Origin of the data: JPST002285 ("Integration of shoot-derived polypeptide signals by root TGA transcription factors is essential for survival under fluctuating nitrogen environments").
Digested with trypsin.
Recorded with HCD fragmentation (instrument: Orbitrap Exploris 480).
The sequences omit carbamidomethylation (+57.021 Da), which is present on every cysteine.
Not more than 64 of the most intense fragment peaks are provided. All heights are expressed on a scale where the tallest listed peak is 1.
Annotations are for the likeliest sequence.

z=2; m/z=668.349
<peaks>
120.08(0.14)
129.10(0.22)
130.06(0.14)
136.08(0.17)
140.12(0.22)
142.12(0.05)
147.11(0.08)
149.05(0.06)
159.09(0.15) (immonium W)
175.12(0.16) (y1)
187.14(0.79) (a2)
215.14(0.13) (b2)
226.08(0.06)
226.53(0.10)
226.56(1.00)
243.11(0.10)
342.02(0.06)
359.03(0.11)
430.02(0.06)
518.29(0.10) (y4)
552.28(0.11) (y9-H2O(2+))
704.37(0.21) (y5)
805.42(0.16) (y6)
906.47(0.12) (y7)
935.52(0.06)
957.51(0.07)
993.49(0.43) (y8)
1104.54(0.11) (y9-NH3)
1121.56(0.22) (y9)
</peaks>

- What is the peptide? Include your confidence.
  TLQSTTWTLER (99%)

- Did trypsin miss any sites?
  It has none.